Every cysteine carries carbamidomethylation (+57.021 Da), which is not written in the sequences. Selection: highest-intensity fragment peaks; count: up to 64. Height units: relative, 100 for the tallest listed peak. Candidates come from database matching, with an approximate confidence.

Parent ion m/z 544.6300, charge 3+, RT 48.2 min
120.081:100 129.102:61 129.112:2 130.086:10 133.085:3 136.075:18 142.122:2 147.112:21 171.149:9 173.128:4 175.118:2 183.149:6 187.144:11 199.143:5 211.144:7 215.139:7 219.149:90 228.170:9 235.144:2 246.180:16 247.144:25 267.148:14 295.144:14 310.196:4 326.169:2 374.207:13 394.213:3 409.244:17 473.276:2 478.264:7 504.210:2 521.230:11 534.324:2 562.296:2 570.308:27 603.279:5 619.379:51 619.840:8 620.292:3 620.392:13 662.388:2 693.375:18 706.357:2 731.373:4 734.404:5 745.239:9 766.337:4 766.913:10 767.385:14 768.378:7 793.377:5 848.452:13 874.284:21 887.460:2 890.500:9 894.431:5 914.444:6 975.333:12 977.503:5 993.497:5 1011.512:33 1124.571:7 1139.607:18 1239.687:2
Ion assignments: 147.11 is y1; 246.18 is y2; 409.24 is y3; 619.38 is y5; 310.20 is y5++; 734.40 is y6; 848.45 is y7; 1011.51 is y8; 1139.61 is y9; 570.31 is y9++; 619.84 is y10++; 693.38 is y11++; 766.91 is y12++; 247.14 is b2; 394.21 is b3; 129.10 is y1-H2O; 130.09 is y1-NH3; 228.17 is y2-H2O; 993.50 is y8-H2O; 219.15 is a2; 183.15 is internal PI-CO; 211.14 is internal PI; 267.15 is internal FF-CO; 295.14 is internal FF; 326.17 is internal DPI; 374.21 is internal PIY; 473.28 is internal PIYV; 120.08 is imm F; 136.08 is imm Y
ID: VFFVKYNDPIYVK
Confidence in the match: confident
Mods: none
Elemental formula: C82H118N16O19
Monoisotopic mass: 1630.8759 Da
Bond coverage: 11 of 12
Observed mass: 1630.868 Da
Residues the ladder does not order: P9-I10

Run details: Species sampled: Homo sapiens. Digestion: trypsin. Which fragmentation method? HCD.